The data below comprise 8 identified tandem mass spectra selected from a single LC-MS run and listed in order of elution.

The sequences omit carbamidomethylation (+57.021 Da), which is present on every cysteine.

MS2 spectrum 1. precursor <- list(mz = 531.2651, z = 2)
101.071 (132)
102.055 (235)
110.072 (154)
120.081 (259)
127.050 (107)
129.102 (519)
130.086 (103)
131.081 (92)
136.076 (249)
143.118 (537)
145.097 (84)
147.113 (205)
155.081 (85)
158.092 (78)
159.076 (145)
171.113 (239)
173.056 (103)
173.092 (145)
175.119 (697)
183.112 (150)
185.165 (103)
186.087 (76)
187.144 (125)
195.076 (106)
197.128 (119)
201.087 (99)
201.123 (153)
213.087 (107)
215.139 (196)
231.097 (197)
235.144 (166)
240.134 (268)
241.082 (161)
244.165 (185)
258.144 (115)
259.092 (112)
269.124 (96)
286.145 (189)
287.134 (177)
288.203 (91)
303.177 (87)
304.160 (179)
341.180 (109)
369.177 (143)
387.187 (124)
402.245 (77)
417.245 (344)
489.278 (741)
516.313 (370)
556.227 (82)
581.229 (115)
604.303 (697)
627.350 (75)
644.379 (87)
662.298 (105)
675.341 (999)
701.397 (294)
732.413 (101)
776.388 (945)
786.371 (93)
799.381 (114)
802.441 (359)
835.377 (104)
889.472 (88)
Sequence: GDLTADSVQR
Est. probability: 99%
Modifications: none
Chemical formula: C42H72N14O18
Precursor error: +0.7 ppm
Taxon: Homo sapiens
Observed mass: 1060.516 Da
Order taken from the database: G1-D2
Assignments: y1 at 175.119, y2 at 303.177, y3 at 402.245, y4 at 489.278, y5 at 604.303, y6 at 675.341, y7 at 776.388, y8 at 889.472, b2 at 173.056, b4 at 387.187, y1-NH3 at 158.092, b4-H2O at 369.177, a3 at 258.144, Q immonium at 101.071

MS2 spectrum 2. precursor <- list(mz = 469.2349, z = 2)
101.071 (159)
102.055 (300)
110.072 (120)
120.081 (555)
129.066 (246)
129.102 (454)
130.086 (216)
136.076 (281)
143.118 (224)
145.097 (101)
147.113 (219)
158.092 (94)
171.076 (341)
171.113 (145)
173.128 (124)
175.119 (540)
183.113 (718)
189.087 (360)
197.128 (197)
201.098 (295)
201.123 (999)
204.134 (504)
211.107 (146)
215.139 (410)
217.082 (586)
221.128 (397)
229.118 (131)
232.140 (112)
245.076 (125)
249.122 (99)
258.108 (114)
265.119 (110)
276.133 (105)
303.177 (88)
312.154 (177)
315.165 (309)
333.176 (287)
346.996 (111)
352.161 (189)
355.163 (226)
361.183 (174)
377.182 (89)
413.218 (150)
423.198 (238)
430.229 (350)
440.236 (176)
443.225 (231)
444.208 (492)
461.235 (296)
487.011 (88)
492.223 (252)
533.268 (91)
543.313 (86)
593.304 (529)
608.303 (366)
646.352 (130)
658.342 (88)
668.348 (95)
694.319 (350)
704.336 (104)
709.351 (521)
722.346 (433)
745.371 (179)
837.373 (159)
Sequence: EVTFQEGK
Est. probability: 99%
Modifications: none
Chemical formula: C41H64N10O15
Precursor error: -0.0 ppm
Taxon: Homo sapiens
Observed mass: 936.455 Da
Order taken from the database: E1-V2
Assignments: y1 at 147.113, y2 at 204.134, y3 at 333.176, y4 at 461.235, y5 at 608.303, y6 at 709.351, b2 at 229.118, y1-H2O at 129.102, y1-NH3 at 130.086, y3-H2O at 315.165, y4-H2O at 443.225, y4-NH3 at 444.208, b2-H2O at 211.107, b3-H2O at 312.154, a1 at 102.055, a2 at 201.123, int(TFQ) at 377.182, Q immonium at 101.071, F immonium at 120.081

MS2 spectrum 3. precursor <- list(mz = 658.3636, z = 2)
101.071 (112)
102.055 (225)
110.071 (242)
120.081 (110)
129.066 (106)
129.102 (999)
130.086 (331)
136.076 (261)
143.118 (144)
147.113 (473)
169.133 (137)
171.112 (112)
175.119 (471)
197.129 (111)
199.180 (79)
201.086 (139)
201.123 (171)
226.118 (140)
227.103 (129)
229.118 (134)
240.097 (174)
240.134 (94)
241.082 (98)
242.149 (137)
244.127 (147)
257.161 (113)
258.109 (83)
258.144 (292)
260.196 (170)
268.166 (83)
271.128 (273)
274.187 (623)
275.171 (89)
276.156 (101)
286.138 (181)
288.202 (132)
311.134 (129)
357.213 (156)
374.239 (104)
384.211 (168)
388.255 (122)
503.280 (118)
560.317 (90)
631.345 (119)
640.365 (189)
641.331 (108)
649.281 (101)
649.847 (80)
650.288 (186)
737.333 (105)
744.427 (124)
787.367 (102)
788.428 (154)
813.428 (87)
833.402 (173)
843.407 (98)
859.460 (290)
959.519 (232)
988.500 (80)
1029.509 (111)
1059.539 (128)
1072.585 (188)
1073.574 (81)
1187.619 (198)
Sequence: KDLSQLQENLK
Est. probability: 99%
Modifications: none
Chemical formula: C56H98N16O20
Precursor error: -1.3 ppm
Taxon: Homo sapiens
Observed mass: 1314.713 Da
Order taken from the database: S4-Q5
Assignments: y1 at 147.113, y2 at 260.196, y3 at 374.239, y4 at 503.280, y5 at 631.345, y6 at 744.427, y8 at 959.519, y9 at 1072.585, y10 at 1187.619, b2 at 244.127, b3 at 357.213, y1-H2O at 129.102, y1-NH3 at 130.086, b2-H2O at 226.118, b2-NH3 at 227.103, prec-NH3++ at 649.847, Q immonium at 101.071, E immonium at 102.055

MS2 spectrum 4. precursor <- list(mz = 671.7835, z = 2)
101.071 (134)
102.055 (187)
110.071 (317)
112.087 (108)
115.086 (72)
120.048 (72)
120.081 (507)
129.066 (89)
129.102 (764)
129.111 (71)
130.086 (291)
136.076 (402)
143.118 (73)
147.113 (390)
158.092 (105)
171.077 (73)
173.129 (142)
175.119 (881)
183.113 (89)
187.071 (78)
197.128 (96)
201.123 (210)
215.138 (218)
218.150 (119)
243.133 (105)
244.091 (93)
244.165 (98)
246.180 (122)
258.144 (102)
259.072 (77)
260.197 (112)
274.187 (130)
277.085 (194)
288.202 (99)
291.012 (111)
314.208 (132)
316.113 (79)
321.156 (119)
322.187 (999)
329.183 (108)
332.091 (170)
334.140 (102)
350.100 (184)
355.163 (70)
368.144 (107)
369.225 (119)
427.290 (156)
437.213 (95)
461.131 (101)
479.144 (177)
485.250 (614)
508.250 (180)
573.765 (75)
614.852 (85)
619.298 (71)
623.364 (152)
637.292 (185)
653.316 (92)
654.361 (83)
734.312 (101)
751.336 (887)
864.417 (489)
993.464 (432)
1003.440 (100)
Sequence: DSM(ox)EINEADFR
Est. probability: 99%
Modifications: oxidation on M3
Chemical formula: C54H83N15O23S
Precursor error: +1.3 ppm
Taxon: Homo sapiens
Observed mass: 1341.552 Da
Order taken from the database: D1-M3
Assignments: y1 at 175.119, y2 at 322.187, y3 at 437.213, y4 at 508.250, y5 at 637.292, y6 at 751.336, y7 at 864.417, y8 at 993.464, b3 at 350.100, b4 at 479.144, y1-NH3 at 158.092, y6-NH3 at 734.312, b3-H2O at 332.091, b4-H2O at 461.131, int(AD) at 187.071, int(EI-CO) at 215.138, int(EI) at 243.133, int(NE) at 244.091, int(M(ox)E-H2O) at 259.072, int(M(ox)E) at 277.085, int(EAD) at 316.113, int(ADF) at 334.140, E immonium at 102.055, R-NH3 immonium at 112.087, F immonium at 120.081

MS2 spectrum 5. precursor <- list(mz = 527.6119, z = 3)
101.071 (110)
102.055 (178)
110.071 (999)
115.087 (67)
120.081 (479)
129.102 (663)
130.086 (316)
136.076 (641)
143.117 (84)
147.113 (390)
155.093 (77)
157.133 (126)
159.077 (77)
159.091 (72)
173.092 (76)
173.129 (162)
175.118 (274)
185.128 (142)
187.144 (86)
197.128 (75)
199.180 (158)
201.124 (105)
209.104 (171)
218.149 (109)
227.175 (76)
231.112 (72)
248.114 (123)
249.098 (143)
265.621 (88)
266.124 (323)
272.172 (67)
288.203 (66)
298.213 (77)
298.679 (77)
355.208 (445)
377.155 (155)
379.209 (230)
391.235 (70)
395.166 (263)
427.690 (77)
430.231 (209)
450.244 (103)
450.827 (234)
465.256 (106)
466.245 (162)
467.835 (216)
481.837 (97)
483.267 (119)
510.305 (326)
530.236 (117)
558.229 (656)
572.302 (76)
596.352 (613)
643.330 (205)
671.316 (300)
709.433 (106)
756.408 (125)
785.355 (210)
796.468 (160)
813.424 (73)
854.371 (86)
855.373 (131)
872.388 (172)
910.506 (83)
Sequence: HQEYLNSILQHAK
Est. probability: 99%
Modifications: none
Chemical formula: C70H109N21O21
Precursor error: +2.0 ppm
Observed mass: 1579.814 Da
Order taken from the database: H1-Q2
Assignments: y1 at 147.113, y2 at 218.149, y3 at 355.208, y4 at 483.267, y5 at 596.352, y5++ at 298.679, y6 at 709.433, y7 at 796.468, y8 at 910.506, b2 at 266.124, b3 at 395.166, b4 at 558.229, b5 at 671.316, b6 at 785.355, b7 at 872.388, y1-H2O at 129.102, y1-NH3 at 130.086, y2-NH3 at 201.124, y4-H2O at 465.256, b2-H2O at 248.114, b2-NH3 at 249.098, b3-H2O at 377.155, b7-H2O at 854.371, b7-H2O++ at 427.690, a4 at 530.236, int(IL-CO) at 199.180, int(HA) at 209.104, int(IL) at 227.175, int(LQH) at 379.209, int(LQHA) at 450.244, Q immonium at 101.071, E immonium at 102.055, H immonium at 110.071, Y immonium at 136.076

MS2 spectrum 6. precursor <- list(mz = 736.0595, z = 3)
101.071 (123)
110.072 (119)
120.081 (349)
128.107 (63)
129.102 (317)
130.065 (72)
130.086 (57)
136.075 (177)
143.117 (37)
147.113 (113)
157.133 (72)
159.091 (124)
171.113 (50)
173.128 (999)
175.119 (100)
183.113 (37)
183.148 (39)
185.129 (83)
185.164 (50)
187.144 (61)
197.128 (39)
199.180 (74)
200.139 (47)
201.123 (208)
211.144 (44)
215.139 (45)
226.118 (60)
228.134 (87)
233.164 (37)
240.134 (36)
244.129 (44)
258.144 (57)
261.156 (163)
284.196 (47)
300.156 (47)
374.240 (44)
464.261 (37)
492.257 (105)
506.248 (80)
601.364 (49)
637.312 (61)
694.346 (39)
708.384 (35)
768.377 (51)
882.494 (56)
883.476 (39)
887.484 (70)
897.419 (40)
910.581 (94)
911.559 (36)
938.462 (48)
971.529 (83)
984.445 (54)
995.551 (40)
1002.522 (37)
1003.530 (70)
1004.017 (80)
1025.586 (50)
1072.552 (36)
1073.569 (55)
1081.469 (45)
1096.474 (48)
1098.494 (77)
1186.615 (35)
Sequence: TVGEIM(ox)WGYKDPLVNLINK
Est. probability: 90%
Modifications: oxidation on M6
Chemical formula: C101H160N24O29S
Precursor error: +2.9 ppm
Taxon: Homo sapiens
Observed mass: 2205.157 Da
Order taken from the database: T1-V2, E4-K10, P12-V14, N15-L16
Assignments: y1 at 147.113, y2 at 261.156, y3 at 374.240, y5 at 601.364, y8 at 910.581, y9 at 1025.586, y17++ at 1003.530, b2 at 201.123, b3 at 258.144, y1-H2O at 129.102, y1-NH3 at 130.086, y2-NH3 at 244.129, y17-CH4SO++ at 971.529, b2-H2O at 183.113, b3-H2O at 240.134, a2 at 173.128, int(PL-CO) at 183.148, int(NL-CO) at 200.139, int(PL) at 211.144, int(NL) at 228.134, int(GEI) at 300.156, Y immonium at 136.075, W immonium at 159.091

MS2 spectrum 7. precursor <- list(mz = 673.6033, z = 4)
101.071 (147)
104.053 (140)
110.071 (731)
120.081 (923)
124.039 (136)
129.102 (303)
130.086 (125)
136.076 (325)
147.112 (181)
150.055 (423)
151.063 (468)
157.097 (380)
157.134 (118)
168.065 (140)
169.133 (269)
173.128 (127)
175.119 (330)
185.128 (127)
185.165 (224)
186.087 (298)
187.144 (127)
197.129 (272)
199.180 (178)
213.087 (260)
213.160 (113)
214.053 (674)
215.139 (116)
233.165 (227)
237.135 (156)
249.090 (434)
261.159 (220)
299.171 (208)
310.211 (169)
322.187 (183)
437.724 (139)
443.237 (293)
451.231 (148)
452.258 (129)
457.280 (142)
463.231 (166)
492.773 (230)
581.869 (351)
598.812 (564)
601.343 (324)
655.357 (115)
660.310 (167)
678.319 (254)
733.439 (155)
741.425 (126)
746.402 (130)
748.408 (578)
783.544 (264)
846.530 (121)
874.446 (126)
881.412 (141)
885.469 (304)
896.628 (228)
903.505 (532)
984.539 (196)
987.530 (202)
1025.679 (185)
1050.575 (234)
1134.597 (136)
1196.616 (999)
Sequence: TM(ox)PDLHSQPVLFIPDVHFANLQR
Est. probability: 90%
Modifications: oxidation on M2
Chemical formula: C122H187N33O34S
Precursor error: +7.5 ppm
Taxon: Homo sapiens
Observed mass: 2690.384 Da
Order taken from the database: T1-M2, P3-F12, P14-D15, A19-Q22
Assignments: y1 at 175.119, y5 at 601.343, y6 at 748.408, y7 at 885.469, y7++ at 443.237, y8 at 984.539, y8++ at 492.773, y10 at 1196.616, y10++ at 598.812, y11++ at 655.357, b2 at 249.090, int(ANL) at 299.171, int(PVL) at 310.211, int(PVLF) at 457.280, int(PDLH) at 463.231, int(PDLHSQ) at 678.319, Q immonium at 101.071, M immonium at 104.053, H immonium at 110.071, F immonium at 120.081

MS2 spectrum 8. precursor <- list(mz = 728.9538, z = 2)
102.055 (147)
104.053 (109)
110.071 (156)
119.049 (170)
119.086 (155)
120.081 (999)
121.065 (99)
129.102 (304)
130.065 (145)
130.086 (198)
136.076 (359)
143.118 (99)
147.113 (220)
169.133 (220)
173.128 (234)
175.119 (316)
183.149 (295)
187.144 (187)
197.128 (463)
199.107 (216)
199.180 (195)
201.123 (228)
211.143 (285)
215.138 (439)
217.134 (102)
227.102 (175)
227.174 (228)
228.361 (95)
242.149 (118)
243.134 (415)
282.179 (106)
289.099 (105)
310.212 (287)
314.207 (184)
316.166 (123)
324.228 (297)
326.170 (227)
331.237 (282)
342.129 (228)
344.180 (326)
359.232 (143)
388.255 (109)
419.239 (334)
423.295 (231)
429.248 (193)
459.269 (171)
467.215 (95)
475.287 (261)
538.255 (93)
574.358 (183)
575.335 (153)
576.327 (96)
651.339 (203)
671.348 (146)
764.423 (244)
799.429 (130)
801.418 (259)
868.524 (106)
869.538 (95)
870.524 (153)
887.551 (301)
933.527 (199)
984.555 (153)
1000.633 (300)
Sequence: LETILSLLVSLQK
Est. probability: 99%
Modifications: none
Chemical formula: C67H121N15O20
Precursor error: +1.2 ppm
Taxon: Homo sapiens
Observed mass: 1455.893 Da
Order taken from the database: L1-E2, S6-L8, L11-Q12
Assignments: y1 at 147.113, y3 at 388.255, y4 at 475.287, y5 at 574.358, y8 at 887.551, y9 at 1000.633, b2 at 243.134, b3 at 344.180, y1-H2O at 129.102, y1-NH3 at 130.086, y8-H2O at 869.538, y8-NH3 at 870.524, b3-H2O at 326.170, a2 at 215.138, int(ILS) at 314.207, E immonium at 102.055

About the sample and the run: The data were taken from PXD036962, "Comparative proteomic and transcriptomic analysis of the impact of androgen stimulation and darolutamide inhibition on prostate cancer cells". The sample was sourced from Homo sapiens. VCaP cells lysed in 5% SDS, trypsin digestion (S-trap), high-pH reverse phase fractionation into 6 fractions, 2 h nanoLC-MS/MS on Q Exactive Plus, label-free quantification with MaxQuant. Recorded for this sample: strain: VCaP; material: prostate cancer cell line. Digest: trypsin. Instrument and fragmentation method: Q Exactive Plus, HCD.